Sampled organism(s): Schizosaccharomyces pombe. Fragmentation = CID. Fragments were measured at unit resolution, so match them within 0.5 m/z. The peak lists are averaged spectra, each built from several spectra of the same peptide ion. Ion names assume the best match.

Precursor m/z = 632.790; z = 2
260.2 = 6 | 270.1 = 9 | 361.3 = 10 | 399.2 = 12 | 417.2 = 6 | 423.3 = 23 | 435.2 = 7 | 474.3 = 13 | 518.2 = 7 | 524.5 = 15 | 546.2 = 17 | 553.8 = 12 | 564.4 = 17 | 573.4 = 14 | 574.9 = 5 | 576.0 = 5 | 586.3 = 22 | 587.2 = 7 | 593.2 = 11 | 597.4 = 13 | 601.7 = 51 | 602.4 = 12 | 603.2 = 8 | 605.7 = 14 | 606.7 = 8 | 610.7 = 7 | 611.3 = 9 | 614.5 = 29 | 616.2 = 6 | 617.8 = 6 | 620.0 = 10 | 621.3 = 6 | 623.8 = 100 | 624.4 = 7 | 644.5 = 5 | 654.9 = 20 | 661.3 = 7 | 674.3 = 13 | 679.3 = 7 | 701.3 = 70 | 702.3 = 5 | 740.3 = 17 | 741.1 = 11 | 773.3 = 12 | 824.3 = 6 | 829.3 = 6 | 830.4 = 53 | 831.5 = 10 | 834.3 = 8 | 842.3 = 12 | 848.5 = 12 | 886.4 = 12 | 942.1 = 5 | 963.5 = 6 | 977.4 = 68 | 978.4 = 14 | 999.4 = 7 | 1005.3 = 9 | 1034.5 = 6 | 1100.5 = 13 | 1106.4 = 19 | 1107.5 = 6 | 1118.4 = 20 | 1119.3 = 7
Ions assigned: y3 +YLK at 423.3; y4 +Y at 586.3; y5 +D at 701.3; y6 +E at 830.4; y7 +F at 977.4; y8 +E at 1106.4; y8²⁺ at 553.8; b4 at 435.2; b6 +ED at 679.3; b7 +Y at 842.3; b8 +Y at 1005.3; b9 +L at 1118.4; b3-H2O at 270.1; b4-H2O at 417.2; b5-H2O at 546.2; b6-H2O at 661.3; b7-H2O at 824.3; b9-H2O at 1100.5; prec-H2O²⁺ at 623.8; y4+i at 587.2; y5+i at 702.3; y6+i at 831.5; y7+i at 978.4; y8+i at 1107.5; b9+i at 1119.3
Proposed peptides:
1. GTEFEDYYLK [99%]
Formula: C59H81N11O20; Calculated monoisotopic mass: 1263.5659 Da; Bonds covered: 8 of 9; Source protein: Putative ATP-dependent RNA helicase ste13 (ste13, Q09181); Position in protein: 43-52